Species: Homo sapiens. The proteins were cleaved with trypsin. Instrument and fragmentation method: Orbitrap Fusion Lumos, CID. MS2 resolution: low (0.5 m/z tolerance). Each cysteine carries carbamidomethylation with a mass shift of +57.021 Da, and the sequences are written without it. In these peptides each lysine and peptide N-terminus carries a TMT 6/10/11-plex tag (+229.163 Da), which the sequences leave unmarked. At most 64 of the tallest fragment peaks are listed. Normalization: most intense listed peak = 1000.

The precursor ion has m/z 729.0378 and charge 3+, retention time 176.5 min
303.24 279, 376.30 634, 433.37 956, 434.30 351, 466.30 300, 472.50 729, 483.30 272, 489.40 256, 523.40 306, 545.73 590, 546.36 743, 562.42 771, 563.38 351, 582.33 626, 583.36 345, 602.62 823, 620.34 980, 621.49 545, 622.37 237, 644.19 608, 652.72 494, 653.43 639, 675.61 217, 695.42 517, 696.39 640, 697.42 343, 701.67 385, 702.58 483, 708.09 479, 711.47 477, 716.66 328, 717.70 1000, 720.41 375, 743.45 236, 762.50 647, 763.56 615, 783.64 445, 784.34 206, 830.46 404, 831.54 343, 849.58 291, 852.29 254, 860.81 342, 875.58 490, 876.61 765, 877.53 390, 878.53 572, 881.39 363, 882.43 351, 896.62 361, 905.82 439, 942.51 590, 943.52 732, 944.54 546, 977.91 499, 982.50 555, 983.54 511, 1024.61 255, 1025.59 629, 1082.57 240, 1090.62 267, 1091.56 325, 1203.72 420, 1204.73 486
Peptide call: VSPDMAIFITM[Oxidation]NPGYAGR
Chance of being right: 99%
Runners-up: none in contention
PTMs: oxidation on M11 | Formula: C94[13C]4H154N23[15N]O28S2 | Calculated mass: 2184.0910 Da | Share of listed intensity explained: 24% | Cleavages seen: 10 of 17 | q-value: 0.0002 | Protein: Cytoplasmic dynein 1 heavy chain 1 (DYNC1H1, Q14204) | Taxon: Homo sapiens | Order not fixed by the main ion series: V1-A6, M11-N12, G17-R18
Fragment annotation:
  303.24 y3
  466.30 y4
  523.40 y5
  602.62 b9++
  620.34 y6
  783.64 b12++
  830.46 b6
  860.81 b14++
  881.39 y8
  943.52 b7
  944.54 b7 M+1
  977.91 b16++
  982.50 y9
  1090.62 b8
  1203.72 b9